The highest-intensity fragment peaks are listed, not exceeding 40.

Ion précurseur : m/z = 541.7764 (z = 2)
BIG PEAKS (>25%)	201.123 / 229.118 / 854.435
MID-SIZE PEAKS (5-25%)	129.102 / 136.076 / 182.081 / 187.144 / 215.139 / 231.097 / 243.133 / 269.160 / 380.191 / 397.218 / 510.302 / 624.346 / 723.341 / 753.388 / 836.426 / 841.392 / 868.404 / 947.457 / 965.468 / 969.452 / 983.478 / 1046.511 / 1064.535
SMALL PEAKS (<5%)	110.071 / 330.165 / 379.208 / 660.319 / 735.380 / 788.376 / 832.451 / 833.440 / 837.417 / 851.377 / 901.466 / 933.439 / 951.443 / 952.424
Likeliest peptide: VETENIQHL
Estimated probability: 99%
Calculated mass: 1081.5404 Da
Precursor mass error: -2.0 ppm
Explained intensity: 66%
Source protein: TGF-beta-activated kinase 1 and MAP3K7-binding protein 2 (TAB2, Q9NYJ8)
Observed mass: 1081.538 Da
Order taken from the database: none
Marked peaks:
110.071  immonium H
201.123  a2
229.118  b2
231.097  int. ET
269.160  y2
330.165  b3
379.208  y3-H2O
380.191  y3-NH3
397.218  y3
510.302  y4
624.346  y5
735.380  y6-H2O
753.388  y6
836.426  y7-H2O
837.417  y7-NH3
854.435  y7
933.439  b8-H2O
951.443  b8
965.468  y8-H2O
983.478  y8

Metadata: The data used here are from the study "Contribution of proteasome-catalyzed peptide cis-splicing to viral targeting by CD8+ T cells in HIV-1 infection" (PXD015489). Species of origin: Homo sapiens. The peptides were measured without protease digestion. Instrument = Orbitrap Fusion Lumos.